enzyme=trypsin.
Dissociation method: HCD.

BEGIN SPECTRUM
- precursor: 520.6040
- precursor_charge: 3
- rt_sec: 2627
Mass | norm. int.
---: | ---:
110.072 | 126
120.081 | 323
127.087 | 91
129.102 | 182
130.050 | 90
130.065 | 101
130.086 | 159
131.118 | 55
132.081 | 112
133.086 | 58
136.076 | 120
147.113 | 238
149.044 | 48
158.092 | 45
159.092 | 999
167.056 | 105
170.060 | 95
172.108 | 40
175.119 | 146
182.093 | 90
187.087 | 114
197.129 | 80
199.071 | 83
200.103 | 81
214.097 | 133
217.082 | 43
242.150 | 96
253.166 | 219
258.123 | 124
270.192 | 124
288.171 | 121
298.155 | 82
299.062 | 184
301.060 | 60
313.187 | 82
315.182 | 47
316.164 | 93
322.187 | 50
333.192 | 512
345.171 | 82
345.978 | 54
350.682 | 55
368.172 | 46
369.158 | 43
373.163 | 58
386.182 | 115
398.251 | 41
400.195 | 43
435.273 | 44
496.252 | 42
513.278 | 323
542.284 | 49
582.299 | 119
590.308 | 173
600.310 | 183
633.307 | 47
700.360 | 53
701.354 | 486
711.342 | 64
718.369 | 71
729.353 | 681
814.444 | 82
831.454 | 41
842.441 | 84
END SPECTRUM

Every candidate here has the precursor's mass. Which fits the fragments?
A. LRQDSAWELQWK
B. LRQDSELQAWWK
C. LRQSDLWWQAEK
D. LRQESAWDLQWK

Result: B, LRQDSELQAWWK. Matched b and y ions stand at 6 for A, 11 for B, 4 for C and 4 for D.

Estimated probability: 99%
Assignments: 127.087 b2-NH3(2+) | 129.102 y1-H2O | 130.086 y1-NH3 | 147.113 y1 | 159.092 imm. W | 172.108 int. QA-CO | 199.071 int. SE-H2O | 200.103 int. QA | 217.082 int. SE | 242.150 int. LQ | 253.166 b2-NH3 | 258.123 int. AW | 270.192 b2 | 313.187 int. LQA | 315.182 y2-H2O | 316.164 y2-NH3 | 333.192 y2 | 386.182 int. QAW | 398.251 b3 | 400.195 int. RQD | 496.252 b4-NH3 | 513.278 b4 | 582.299 b5-H2O | 590.308 y4 | 600.310 b5 | 701.354 a6 | 711.342 b6-H2O | 718.369 y5 | 729.353 b6 | 814.444 a7 | 831.454 y6 | 842.441 b7